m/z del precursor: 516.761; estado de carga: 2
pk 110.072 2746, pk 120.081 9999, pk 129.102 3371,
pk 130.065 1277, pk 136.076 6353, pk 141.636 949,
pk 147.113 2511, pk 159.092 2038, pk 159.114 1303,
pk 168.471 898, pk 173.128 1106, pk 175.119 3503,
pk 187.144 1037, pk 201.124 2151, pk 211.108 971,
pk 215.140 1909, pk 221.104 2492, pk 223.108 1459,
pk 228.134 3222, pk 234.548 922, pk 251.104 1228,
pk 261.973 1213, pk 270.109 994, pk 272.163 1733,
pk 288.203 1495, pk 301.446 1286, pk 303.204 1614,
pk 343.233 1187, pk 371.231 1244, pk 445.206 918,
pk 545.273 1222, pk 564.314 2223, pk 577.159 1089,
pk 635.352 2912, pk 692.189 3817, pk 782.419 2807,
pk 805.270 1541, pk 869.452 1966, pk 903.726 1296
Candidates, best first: {"YSFAFELR": "99%"}
Modifications: none; Intensity explained: 41%; Bonds covered: 6 of 7; Species: Danio rerio; Neutral mass: 1031.507 Da; Order not shown by the fragments: F5-E6
Fragment assignments: imm. F at 120.081, imm. Y at 136.076, y1 at 175.119, y5 at 635.352, y6 at 782.419, y4 at 564.314, y7 at 869.452, y2 at 288.203, a2 at 223.108, b2 at 251.104

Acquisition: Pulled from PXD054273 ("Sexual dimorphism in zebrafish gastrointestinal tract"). Organism of origin: Danio rerio. Experimental condition: material: gastrointestinal tract. The proteins had been digested by trypsin. Instrument = Q Exactive HF; fragmentation = HCD.